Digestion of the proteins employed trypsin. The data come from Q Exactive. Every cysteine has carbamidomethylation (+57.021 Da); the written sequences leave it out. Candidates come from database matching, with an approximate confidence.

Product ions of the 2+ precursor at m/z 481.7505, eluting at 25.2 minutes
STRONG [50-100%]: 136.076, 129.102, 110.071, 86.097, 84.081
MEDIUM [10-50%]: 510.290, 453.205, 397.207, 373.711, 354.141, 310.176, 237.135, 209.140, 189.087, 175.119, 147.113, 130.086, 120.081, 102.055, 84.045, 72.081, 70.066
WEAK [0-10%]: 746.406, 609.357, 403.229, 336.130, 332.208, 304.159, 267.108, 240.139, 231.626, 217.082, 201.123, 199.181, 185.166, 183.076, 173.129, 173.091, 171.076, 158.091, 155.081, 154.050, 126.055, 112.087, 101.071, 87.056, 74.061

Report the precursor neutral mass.
Result 961.486 Da; calc: (m/z − 1.00728) × 2.

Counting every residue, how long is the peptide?
8 residues.

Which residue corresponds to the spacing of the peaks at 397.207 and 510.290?
Gap of 113.083 observed, consistent with residue mass 113.084 for leucine or isoleucine (L/I).

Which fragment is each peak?
72.081 imm V
84.045 imm E-H2O
84.081 imm K-NH3
86.097 imm L/I
102.055 imm E
110.071 imm H
129.102 y1-H2O
130.086 y1-NH3
136.076 imm Y
147.113 y1
173.129 int(LS-CO)
189.087 a2
201.123 int(LS)
209.140 int(HV-CO)
217.082 b2
237.135 int(HV)
267.108 int(EH)
310.176 y2
336.130 b3-H2O
354.141 b3
373.711 y6++
397.207 y3
453.205 b4
510.290 y4
609.357 y5
746.406 y6

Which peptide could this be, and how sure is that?
SEHVLSYK
How sure: 99%

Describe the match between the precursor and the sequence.
-0.5 ppm, based on a calculated m/z of 481.7507.